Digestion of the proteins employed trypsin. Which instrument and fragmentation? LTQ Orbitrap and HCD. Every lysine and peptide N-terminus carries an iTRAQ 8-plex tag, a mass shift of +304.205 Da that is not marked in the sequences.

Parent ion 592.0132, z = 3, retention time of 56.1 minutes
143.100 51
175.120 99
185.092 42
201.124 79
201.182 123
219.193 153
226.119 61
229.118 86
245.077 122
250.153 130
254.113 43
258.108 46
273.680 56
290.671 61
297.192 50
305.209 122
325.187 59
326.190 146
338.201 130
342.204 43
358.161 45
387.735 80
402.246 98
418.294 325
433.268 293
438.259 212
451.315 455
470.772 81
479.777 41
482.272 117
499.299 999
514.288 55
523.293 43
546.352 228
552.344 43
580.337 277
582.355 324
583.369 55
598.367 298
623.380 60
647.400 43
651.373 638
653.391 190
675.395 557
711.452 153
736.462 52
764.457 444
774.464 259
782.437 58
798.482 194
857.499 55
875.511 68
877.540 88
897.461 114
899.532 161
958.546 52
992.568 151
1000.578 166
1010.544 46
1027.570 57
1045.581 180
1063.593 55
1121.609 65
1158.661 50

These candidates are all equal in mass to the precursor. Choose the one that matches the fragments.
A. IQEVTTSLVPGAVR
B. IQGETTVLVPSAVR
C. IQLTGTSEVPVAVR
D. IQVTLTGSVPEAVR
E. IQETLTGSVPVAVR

A.

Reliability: 99%
Fragment ions: y1 175.120; int VT 201.124; int PGA 226.119; int EV 229.118; y5 2+ 250.153; int QE 258.108; int VPGA 325.187; y4 402.246; b1 418.294; y5-NH3 482.272; y5 499.299; b2 546.352; y6 598.367; a3 647.400; b3 675.395; y7 711.452; b4 774.464; y8 798.482; b5-H2O 857.499; b5 875.511; y9 899.532; b6-H2O 958.546; y10 1000.578; b7-H2O 1045.581; b7 1063.593; b8-H2O 1158.661
Likely also present: QFAILDEAMK [z=3] - y1 451.315; b2 580.337; y2 582.355; b3 651.373; y3 653.391; b4 764.457; y4 782.437; b5 877.540; y5 897.461; b6 992.568; y6 1010.544; b7 1121.609